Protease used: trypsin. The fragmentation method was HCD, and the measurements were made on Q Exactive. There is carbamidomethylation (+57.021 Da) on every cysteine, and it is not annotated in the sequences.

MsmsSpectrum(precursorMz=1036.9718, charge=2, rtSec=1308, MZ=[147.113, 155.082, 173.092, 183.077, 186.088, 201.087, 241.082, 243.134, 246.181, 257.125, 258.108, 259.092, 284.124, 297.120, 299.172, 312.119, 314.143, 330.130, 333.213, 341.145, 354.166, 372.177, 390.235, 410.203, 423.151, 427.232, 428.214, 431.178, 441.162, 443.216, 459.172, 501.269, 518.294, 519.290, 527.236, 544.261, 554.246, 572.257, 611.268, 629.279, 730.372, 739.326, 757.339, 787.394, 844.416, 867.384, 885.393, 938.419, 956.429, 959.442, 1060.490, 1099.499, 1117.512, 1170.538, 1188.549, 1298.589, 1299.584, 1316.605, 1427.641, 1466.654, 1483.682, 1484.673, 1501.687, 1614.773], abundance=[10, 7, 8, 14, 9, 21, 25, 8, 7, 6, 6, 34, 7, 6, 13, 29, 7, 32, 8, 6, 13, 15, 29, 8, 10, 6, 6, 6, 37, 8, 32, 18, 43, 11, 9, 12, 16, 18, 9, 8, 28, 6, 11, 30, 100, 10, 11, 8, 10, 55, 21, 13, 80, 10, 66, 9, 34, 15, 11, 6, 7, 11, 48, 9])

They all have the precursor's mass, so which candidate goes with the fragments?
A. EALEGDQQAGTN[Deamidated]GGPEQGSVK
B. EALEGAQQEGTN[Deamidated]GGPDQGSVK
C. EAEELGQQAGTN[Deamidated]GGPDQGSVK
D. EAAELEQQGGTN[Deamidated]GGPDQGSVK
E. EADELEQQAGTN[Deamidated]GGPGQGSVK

C. In terms of matched b and y ions, the counts are 7 for A, 14 for B, 23 for C, 13 for D and 6 for E.

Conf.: 99%
What each peak is:
844.416	y9
1117.512	y12
1188.549	y13
959.442	y10
1501.687	y16
518.294	y5
441.162	b4-H2O
1299.584	y14-NH3
259.092	internal EE
459.172	b4
330.130	b3
787.394	y8
390.235	y4
312.119	b3-H2O
730.372	y7
241.082	internal EE-H2O
201.087	b2
1060.490	y11
501.269	y5-NH3
572.257	b5
554.246	b5-H2O
372.177	internal EEL
1316.605	y14
183.077	b2-H2O
354.166	internal EEL-H2O
1099.499	y12-H2O
299.172	internal LGQ
544.261	a5
1427.641	y15-NH3
757.339	b7
885.393	b8
1484.673	y16-NH3
147.113	y1
867.384	b8-H2O
956.429	b9
1170.538	y13-H2O
611.268	b6-H2O
186.088	internal GQ
1298.589	y14-H2O
1614.773	y17
629.279	b6
443.216	internal AEEL
938.419	b9-H2O
333.213	y3
173.092	a2
243.134	internal EL
314.143	internal GQQ
246.181	y2
155.082	internal GP
1483.682	y16-H2O
257.125	internal QQ
427.232	internal LGQQ
428.214	internal ELGQ
431.178	a4
341.145	internal PDQ
739.326	b7-H2O